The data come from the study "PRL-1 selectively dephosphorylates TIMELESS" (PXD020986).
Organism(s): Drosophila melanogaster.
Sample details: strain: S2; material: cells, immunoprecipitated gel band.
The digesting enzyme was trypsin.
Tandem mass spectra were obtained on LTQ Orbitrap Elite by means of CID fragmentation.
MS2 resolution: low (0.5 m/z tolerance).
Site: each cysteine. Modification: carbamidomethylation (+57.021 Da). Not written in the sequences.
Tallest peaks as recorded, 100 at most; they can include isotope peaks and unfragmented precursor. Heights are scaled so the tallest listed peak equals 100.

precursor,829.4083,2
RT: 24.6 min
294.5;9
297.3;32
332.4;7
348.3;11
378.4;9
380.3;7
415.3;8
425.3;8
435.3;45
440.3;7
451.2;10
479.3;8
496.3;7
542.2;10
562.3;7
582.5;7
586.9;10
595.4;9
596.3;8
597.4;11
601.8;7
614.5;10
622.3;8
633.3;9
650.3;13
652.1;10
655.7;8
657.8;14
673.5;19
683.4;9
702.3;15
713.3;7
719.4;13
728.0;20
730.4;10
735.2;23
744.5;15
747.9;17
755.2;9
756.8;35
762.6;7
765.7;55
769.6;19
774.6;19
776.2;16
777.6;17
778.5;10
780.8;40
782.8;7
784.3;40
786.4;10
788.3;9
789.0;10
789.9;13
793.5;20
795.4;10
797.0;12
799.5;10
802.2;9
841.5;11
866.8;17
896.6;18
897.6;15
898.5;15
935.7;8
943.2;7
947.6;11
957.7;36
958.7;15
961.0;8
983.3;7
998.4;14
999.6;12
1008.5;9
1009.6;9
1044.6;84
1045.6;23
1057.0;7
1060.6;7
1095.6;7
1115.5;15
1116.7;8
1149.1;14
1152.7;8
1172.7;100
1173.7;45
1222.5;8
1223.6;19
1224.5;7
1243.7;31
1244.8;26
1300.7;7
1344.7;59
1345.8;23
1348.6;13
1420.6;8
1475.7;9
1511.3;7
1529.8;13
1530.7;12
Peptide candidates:
1. KGQTAGASFCSKPYR | 0.99
Modified residues: only the fixed ones | Chemical formula: C71H112N22O22S | Calculated monoisotopic mass: 1656.8042 Da | Error: -1.3 ppm | Backbone bonds with an ion: 10 of 14 | From protein: Period circadian protein (per, P07663) | Order not shown by the fragments: G2-Q3, F9-C10, P13-R15
Fragment matches:
b4: 415.3
y3: 435.3
y7^2: 479.3
y10^2: 586.9
b7-NH3: 597.4
b7: 614.5
y11^2: 622.3
y5: 650.3
b8-H2O: 683.4
y14^2: 765.7
y7: 957.7
y7 13C: 958.7
b10: 1008.5
y8: 1044.6
y8 13C: 1045.6
b11: 1095.6
y9: 1115.5
y9 13C: 1116.7
y10: 1172.7
y10 13C: 1173.7
b12: 1223.6
b12 13C: 1224.5
y11: 1243.7
y11 13C: 1244.8
y12: 1344.7
y12 13C: 1345.8
y14: 1529.8
y14 13C: 1530.7